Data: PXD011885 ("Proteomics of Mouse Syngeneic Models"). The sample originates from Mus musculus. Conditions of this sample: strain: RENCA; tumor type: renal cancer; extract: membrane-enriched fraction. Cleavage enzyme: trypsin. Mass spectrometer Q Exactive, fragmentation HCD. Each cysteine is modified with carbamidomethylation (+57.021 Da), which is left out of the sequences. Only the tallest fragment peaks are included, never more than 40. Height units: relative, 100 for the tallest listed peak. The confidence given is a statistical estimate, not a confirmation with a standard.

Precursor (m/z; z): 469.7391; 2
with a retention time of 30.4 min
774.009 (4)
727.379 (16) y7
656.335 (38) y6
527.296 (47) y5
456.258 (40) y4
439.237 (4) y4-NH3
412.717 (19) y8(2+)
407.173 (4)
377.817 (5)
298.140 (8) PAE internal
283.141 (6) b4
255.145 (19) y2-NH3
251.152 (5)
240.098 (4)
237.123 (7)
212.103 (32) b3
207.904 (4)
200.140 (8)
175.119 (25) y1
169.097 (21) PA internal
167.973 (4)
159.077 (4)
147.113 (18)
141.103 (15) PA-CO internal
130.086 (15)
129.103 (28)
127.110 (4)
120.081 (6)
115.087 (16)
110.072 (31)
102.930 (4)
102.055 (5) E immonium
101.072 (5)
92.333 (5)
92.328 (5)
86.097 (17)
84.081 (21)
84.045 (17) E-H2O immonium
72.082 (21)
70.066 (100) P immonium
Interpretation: GGPAEAPSPR
P(correct): 99%
Also possible: none
Chemical formula: C39H63N13O14
Explained intensity: 63%
Backbone bonds with an ion: 6 of 9
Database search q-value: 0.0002
Protein: Transmembrane protein 245 (Tmem245, B1AZA5)
Species: Mus musculus